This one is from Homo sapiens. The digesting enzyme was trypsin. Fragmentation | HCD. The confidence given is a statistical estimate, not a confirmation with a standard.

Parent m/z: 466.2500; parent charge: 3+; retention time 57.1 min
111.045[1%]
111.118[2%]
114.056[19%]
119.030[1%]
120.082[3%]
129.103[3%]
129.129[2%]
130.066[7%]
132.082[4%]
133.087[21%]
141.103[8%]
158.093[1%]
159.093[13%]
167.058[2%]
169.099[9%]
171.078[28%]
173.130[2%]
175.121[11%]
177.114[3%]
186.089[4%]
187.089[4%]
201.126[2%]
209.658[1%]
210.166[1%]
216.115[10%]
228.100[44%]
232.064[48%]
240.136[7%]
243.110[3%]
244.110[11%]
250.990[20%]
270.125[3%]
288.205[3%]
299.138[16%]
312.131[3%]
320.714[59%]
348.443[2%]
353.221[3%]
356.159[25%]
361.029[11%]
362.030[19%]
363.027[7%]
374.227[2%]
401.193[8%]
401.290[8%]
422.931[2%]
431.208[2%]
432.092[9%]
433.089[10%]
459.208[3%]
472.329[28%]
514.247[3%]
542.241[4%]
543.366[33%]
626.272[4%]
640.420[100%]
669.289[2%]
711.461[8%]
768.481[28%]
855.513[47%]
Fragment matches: 175.121 (y1), 288.205 (y2), 401.290 (y3), 472.329 (y4), 543.366 (y5), 640.420 (y6), 320.714 (y6^2), 711.461 (y7), 768.481 (y8), 855.513 (y9), 114.056 (b1), 171.078 (b2), 228.100 (b3), 299.138 (b4), 356.159 (b5), 542.241 (b6), 158.093 (y1-17), 514.247 (a6), 141.103 (int AP-28), 169.099 (int AP), 186.089 (int GGA), 216.115 (int GW-28), 240.136 (int APA), 243.110 (int GGAG), 244.110 (int GW), 353.221 (int PAAL), 159.093 (W immonium)
Assignment: (+42.01)-AGGAGWSGAPAALLR (confidence 90%)
PTMs: acetylation on the N-terminus; Monoisotopic mass: 1395.7259 Da; Mass error: +1.6 ppm; Share of listed intensity explained: 72%; Source protein: Rab11 family-interacting protein 4 (RAB11FIP4, Q86YS3); Protein's organism: Homo sapiens; Precursor neutral mass: 1395.728 Da